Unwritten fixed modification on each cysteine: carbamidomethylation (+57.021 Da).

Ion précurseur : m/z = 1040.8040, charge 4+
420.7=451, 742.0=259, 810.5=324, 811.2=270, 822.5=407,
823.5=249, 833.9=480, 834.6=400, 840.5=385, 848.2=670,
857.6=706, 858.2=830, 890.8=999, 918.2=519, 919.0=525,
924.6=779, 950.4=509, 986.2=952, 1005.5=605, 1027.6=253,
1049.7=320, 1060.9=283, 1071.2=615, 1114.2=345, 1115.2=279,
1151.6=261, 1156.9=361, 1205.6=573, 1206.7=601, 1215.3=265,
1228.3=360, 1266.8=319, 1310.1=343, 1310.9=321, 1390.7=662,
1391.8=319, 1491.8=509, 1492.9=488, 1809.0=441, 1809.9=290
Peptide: ARLDRLDEPSSNKVLPITIHGDAAVTGQGVVQETLNMSK, probability 0.90
Ion assignments: 420.7 = b7²⁺, 742.0 = b13²⁺, 810.5 = b22³⁺, 822.5 = y7, 823.5 = y7 13C, 833.9 = b23³⁺, 840.5 = b7, 848.2 = b15²⁺, 857.6 = b24³⁺, 890.8 = b25³⁺, 924.6 = y18²⁺ or b26³⁺, 950.4 = y8, 986.2 = b28³⁺, 1049.7 = y9, 1071.2 = b31³⁺, 1156.9 = b33³⁺ or b21²⁺, 1205.6 = y11, 1228.3 = b35³⁺, 1390.7 = y13, 1391.8 = y13 13C, 1491.8 = y14, 1492.9 = y14 13C

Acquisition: Enzymatic digestion was performed using trypsin. Setup: LTQ Orbitrap Elite, CID. Fragment tolerance: 0.5 m/z.